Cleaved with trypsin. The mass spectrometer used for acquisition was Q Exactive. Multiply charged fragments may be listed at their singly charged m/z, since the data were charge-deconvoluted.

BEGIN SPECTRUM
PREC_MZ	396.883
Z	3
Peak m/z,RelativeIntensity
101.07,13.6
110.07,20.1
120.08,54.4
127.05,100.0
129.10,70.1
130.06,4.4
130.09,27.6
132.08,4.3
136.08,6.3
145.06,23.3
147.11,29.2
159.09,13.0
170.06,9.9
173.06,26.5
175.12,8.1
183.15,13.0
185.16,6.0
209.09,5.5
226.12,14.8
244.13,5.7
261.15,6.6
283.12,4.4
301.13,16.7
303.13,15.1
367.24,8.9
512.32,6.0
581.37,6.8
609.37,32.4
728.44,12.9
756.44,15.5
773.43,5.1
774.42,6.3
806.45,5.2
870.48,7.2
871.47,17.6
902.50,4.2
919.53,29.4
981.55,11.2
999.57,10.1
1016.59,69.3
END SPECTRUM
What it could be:
1. GDPLRLEFNK - 0.99
PTMs: none
Chemical formula: C53H85N15O16
Matched intensity: 57%
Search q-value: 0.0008
Residues whose order the peaks leave open: G1-D2, R5-F8
Assigned peaks:
immonium F 120.08
y1-H2O 129.10
y1-NH3 130.09
a2 145.06
y1 147.11
b2 173.06
y2-NH3 244.13
y2 261.15
int PLR 367.24
int LRLE 512.32
int PLRLE 609.37
int PLRLEF 756.44
y6 806.45
y7-NH3 902.50
y7 919.53
y8-NH3 999.57
y8 1016.59